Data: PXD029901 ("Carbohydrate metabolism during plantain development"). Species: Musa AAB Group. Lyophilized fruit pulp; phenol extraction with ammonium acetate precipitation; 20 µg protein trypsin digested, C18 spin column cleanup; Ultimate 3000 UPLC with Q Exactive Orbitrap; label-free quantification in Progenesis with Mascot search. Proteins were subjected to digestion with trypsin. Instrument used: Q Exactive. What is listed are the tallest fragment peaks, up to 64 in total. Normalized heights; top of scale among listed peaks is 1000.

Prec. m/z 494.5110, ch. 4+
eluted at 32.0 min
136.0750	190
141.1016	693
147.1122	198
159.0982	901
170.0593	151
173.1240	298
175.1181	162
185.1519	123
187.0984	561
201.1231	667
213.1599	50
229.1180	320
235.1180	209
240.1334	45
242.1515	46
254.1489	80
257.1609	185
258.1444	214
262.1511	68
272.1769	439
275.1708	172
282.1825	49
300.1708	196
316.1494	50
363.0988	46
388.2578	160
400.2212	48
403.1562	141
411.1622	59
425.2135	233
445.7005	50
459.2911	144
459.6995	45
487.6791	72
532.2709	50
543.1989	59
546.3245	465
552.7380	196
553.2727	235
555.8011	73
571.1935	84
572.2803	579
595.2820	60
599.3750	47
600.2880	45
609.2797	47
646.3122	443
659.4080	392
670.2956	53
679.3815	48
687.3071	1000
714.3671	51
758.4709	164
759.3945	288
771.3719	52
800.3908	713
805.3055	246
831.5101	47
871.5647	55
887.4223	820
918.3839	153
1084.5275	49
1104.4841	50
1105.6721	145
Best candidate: LWC[Carbamidomethyl]SDAHPHLVLSALQK, 99%
Modifications: carbamidomethylation on C3
Theoretical neutral mass: 1974.0146 Da
Precursor mass error: +0.2 ppm
Share of listed intensity explained: 24%
Backbone bonds with an ion: 10 of 16
Precursor neutral mass: 1974.015 Da
Residues whose order the peaks leave open: L1-W2, C3-H7, P8-H9
Peak assignments:
136.0750	190 "unknown"
141.1016	693 "unknown"
147.1122	198 "y1"
159.0982	901 "unknown"
170.0593	151 "unknown"
173.1240	298 "unknown"
175.1181	162 "unknown"
185.1519	123 "unknown"
187.0984	561 "unknown"
201.1231	667 "unknown"
213.1599	50 "unknown"
229.1180	320 "unknown"
235.1180	209 "unknown"
240.1334	45 "unknown"
242.1515	46 "unknown"
254.1489	80 "unknown"
257.1609	185 "y2-H2O"
258.1444	214 "y2-NH3"
262.1511	68 "unknown"
272.1769	439 "a2"
275.1708	172 "y2"
282.1825	49 "unknown"
300.1708	196 "b2"
316.1494	50 "unknown"
363.0988	46 "C[Carbamidomethyl]SD internal"
388.2578	160 "y3"
400.2212	48 "SALQ internal"
403.1562	141 "unknown"
411.1622	59 "SDAH internal"
425.2135	233 "unknown"
445.7005	50 "unknown"
459.2911	144 "y4"
459.6995	45 "unknown"
487.6791	72 "unknown"
532.2709	50 "unknown"
543.1989	59 "unknown"
546.3245	465 "y5"
552.7380	196 "b9^2"
553.2727	235 "unknown"
555.8011	73 "unknown"
571.1935	84 "unknown"
572.2803	579 "unknown"
595.2820	60 "unknown"
599.3750	47 "unknown"
600.2880	45 "unknown"
609.2797	47 "b10^2"
646.3122	443 "unknown"
659.4080	392 "y6"
670.2956	53 "unknown"
679.3815	48 "unknown"
687.3071	1000 "unknown"
714.3671	51 "unknown"
758.4709	164 "y7"
759.3945	288 "unknown"
771.3719	52 "unknown"
800.3908	713 "unknown"
805.3055	246 "unknown"
831.5101	47 "unknown"
871.5647	55 "y8"
887.4223	820 "unknown"
918.3839	153 "unknown"
1084.5275	49 "unknown"
1104.4841	50 "unknown"
1105.6721	145 "y10"